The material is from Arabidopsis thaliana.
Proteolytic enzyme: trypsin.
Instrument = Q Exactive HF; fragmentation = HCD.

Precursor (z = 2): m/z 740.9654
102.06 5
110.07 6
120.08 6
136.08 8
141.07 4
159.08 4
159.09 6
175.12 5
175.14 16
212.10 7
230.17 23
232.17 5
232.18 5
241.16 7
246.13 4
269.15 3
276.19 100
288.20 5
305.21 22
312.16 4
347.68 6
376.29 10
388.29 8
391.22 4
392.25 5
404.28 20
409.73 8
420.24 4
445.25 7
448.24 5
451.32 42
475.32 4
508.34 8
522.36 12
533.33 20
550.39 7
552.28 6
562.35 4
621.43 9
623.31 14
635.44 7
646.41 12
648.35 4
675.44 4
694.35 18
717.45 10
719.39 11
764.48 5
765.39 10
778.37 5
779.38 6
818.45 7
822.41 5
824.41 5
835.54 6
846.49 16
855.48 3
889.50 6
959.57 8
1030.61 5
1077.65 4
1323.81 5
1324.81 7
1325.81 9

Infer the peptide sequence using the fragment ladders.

From precursor m/z 740.9654 and charge 2+, the neutral mass comes to 1479.916 Da.

y ladder from the C-terminus, baseline water + proton = 19.018:
y1 451.32: +432.30 = K(+304.21)
y2 522.36: +71.04 = A
y3 635.44: +113.08 = L/I
y4 764.48: +129.04 = E
y? 1077.65: +313.17 = an unresolved gap
The whole peptide (MH+) lies 403.27 above the last y ion, matching V with the terminal +304.21

Series: b; read from: N-terminus; start: a proton (1.007):
b1 404.28: +403.27 = V with the terminal +304.21
b2 533.33: +129.05 = E
b3 646.41: +113.08 = L/I
b4 717.45: +71.04 = A
b5 846.49: +129.04 = E
b6 959.57: +113.08 = L/I
b7 1030.61: +71.04 = A
Gap between the last b ion and the whole peptide (MH+, less water): 432.30 = K(+304.21)

The match is [+304.2071]-VEIAELAK[+304.2071] (calculated mass 1479.916 Da). Telling L from I takes more than these masses.

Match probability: 99%
Assignments:
102.06,imm(E)
305.21,intact tag
376.29,a1
404.28,b1
451.32,y1
522.36,y2
533.33,b2
635.44,y3
646.41,b3
717.45,b4
764.48,y4
846.49,b5
959.57,b6
1030.61,b7
1077.65,y7